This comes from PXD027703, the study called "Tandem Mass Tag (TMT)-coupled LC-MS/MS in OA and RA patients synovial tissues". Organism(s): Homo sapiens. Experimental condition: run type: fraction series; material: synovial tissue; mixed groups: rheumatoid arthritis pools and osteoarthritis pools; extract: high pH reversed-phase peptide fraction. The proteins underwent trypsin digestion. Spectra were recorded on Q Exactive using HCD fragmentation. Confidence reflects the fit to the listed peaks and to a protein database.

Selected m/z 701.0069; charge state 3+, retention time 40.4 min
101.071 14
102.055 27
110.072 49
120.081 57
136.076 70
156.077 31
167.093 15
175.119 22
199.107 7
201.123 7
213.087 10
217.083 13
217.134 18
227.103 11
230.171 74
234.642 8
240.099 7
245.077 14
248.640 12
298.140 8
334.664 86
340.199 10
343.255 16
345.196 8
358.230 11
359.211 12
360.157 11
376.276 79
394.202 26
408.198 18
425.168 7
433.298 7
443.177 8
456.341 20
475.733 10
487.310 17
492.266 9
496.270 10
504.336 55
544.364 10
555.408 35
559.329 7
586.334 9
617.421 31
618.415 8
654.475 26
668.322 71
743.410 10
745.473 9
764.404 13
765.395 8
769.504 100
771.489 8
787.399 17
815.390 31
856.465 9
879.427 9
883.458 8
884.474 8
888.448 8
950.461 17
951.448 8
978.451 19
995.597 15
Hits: {"[TMT6plex]-EHGDFYPFDGPGNVLAH": "very high"}
Formula: C94[13C]4H134N23[15N]O28 | Monoisotopic mass: 2099.9904 Da | Precursor error: +4.0 ppm | Bond coverage: 9 of 16 | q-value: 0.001 | From protein: Stromelysin-1 (MMP3, P08254) | Location: 167-183 | Observed mass: 2099.999 Da | Specificity: one end was not made by the enzyme
What each peak is: 334.66 b4^2+, 230.17 whole tag, 668.32 b4, 136.08 immonium Y, 120.08 immonium F, 110.07 immonium H, 156.08 y1, 815.39 b5, 102.06 immonium E, 978.45 b6, 408.20 b5^2+, 787.40 a5, 950.46 a6, 764.40 y8, 359.21 b1, 248.64 b2^2+, 360.16 int(PFD), 496.27 b2, 340.20 y3, 879.43 y9